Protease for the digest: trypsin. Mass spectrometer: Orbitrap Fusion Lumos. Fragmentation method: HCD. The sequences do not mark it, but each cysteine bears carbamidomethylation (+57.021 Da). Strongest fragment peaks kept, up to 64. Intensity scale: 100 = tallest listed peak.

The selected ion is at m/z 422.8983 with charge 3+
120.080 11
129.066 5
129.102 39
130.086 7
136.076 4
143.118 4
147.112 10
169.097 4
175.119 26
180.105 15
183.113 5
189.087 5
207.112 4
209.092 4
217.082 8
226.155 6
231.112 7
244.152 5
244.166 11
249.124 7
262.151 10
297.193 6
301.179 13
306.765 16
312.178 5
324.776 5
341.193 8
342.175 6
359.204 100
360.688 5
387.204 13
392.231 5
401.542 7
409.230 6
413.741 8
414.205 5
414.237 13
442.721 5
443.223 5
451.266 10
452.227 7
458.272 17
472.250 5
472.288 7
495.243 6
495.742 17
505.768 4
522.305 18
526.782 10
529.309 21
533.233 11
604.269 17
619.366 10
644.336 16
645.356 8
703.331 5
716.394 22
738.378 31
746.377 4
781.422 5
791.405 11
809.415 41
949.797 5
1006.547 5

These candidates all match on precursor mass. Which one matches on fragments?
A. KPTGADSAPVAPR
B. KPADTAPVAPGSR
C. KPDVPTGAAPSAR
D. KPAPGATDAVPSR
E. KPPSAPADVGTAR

The answer is D. Matching b and y ions: 2 for A, 4 for B, 2 for C, 14 for D and 2 for E.

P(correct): 0.99
Annotated peaks:
129.066,GA internal
169.097,PA internal
175.119,y1+
180.105,y3++
189.087,TD-CO internal
217.082,TD internal
226.155,b2+
262.151,y2+
297.193,b3+
312.178,b7++
341.193,y3-H2O+
342.175,y3-NH3+
359.204,y3+
360.688,b8-H2O++
451.266,b5+
458.272,y4+
522.305,b6+
529.309,y5+
644.336,y6+
738.378,b8+
781.422,a9+
791.405,b9-H2O+
809.415,b9+